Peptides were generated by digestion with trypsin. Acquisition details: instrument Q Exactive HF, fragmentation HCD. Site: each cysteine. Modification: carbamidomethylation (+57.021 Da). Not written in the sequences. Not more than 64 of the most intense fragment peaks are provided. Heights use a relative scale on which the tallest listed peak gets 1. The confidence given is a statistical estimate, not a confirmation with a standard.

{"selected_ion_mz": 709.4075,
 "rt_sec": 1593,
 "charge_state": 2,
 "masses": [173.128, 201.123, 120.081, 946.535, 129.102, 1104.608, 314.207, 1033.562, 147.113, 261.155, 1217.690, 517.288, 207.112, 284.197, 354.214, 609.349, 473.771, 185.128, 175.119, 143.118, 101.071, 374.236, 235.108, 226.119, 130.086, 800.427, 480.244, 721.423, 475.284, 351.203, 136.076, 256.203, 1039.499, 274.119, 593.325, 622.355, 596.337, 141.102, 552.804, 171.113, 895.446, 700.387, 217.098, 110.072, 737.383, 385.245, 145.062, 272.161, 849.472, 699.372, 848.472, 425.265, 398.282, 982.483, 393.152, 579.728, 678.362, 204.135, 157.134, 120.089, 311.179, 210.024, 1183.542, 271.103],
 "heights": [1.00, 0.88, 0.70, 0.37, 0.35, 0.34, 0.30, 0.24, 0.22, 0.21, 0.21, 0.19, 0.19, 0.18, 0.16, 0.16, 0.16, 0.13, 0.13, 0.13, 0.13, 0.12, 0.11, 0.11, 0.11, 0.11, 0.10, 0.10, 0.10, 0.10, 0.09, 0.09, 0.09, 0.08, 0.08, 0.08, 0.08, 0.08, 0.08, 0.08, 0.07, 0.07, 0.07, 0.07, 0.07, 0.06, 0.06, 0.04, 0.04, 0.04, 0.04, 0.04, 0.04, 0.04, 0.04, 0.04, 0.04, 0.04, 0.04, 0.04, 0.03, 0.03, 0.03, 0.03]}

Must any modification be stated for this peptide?
No, nothing to report.

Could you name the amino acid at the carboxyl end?
Lysine, symbol K.

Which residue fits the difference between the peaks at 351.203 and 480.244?
Observed 129.041, residue mass 129.043, matched to glutamate (E).

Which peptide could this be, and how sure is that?
TVLASPQKIEGFK
ID confidence: firm, 99%
Alternatives: none found

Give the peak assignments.
imm. Q at 101.071, imm. F at 120.081, y(1)-H2O+ at 129.102, y(1)-NH3+ at 130.086, y(1)+ at 147.113, internal LA-CO at 157.134, a(2)+ at 173.128, internal LA at 185.128, b(2)+ at 201.123, internal PQ at 226.119, internal LAS at 272.161, internal VLA at 284.197, b(3)+ at 314.207, y(3)+ at 351.203, internal PQK at 354.214, b(4)+ at 385.245, y(8)++ at 473.771, y(4)+ at 480.244, y(9)++ at 517.288, y(10)++ at 552.804, y(5)+ at 593.325, internal PQKIE at 596.337, y(11)++ at 609.349, y(6)+ at 721.423, y(8)+ at 946.535, y(9)+ at 1033.562, y(10)+ at 1104.608, y(11)+ at 1217.690

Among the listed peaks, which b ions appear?
b2, b3 and b4.

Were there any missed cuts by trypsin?
1 altogether: after K8.